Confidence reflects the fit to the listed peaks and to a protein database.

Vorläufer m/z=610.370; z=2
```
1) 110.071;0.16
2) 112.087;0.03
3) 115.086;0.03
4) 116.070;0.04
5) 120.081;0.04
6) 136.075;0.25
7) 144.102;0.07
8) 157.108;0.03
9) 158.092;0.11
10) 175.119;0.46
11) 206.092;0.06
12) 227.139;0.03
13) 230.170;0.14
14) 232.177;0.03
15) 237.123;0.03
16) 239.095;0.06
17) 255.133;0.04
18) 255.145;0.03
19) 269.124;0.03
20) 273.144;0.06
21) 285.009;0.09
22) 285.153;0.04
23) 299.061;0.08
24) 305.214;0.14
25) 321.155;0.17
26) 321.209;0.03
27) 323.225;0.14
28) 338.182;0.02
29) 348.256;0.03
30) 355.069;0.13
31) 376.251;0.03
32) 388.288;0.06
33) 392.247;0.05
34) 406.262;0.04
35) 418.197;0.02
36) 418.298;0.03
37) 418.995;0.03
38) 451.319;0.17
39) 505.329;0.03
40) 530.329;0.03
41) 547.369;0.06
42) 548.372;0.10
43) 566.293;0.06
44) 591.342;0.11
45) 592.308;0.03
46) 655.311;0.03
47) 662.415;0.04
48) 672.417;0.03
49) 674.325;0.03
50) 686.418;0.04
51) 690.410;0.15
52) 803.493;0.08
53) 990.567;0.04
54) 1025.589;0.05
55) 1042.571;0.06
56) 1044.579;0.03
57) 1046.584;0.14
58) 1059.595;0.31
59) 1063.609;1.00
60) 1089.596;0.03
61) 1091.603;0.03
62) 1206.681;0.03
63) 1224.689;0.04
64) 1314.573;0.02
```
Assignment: (+304.21)-TQGVLLER 98%
Mods: a TMTpro tag on the N-terminus; Explained intensity: 22%; Order taken from the database: L6-E7
Peaks accounted for:
ion	m/z
y1	175.12
y4	530.33
y6	686.42
b1	406.26
b3	591.34
b4	690.41
b5	803.49
y1-H2O	157.11
y1-NH3	158.09
a4	662.42
imm. R-NH3	112.09
intact tag	305.21

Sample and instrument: The analysed material came from Mus musculus. Conditions of this sample: material: chondrocytes; extract: total protein (unenriched); fraction: 01. The digestion used trypsin. Measured on Orbitrap Fusion Lumos.